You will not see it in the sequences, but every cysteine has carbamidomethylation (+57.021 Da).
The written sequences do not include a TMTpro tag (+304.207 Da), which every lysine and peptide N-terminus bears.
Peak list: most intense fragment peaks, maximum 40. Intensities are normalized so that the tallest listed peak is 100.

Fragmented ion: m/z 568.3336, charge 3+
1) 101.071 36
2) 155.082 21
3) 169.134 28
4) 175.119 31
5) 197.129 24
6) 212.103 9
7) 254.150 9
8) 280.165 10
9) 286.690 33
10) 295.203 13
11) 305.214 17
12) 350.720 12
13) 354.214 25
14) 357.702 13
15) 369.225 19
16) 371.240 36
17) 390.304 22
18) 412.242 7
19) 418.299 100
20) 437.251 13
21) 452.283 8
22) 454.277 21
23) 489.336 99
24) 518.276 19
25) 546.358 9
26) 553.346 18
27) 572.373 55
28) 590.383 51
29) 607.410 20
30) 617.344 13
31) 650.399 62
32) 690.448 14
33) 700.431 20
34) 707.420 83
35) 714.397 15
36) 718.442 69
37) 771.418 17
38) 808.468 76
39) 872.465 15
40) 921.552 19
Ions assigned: y1 +R 175.12; y3 +PV 371.24; y4 +M[Oxidation] 518.28; y5 +V 617.34; y6 +P 714.40; y6²⁺ 357.70; y7 +G 771.42; y8 +T 872.47; b1 +L 418.30; b2 +A 489.34; b3 +T 590.38; b4 +Q 718.44; y3-NH3 354.21; y4-CH4SO 454.28; y5-CH4SO 553.35; y6-CH4SO 650.40; y7-CH4SO 707.42; y8-CH4SO 808.47; y9-CH4SO 921.55; b3-H2O 572.37; b4-H2O 700.43; a1 390.30; a4 690.45; int GP 155.08; int PV-CO 169.13; int PV 197.13; int GPV 254.15; Q immonium 101.07; intact tag 305.21
Rank 1: LATQLTGPVM[Oxidation]PVR
How sure: high, 99%
Modifications: oxidation on M10
Theoretical neutral mass: 1701.9772 Da
Share of listed intensity explained: 87%
Protein match: Large ribosomal subunit protein eL13 (RPL13, P26373)

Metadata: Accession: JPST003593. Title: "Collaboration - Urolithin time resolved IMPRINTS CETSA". Origin (species): Homo sapiens. Recorded for this sample: strain: HEK293; material: cells; fraction: 18. Proteolysis was carried out with trypsin. Precursors were fragmented using HCD; instrument: Q Exactive.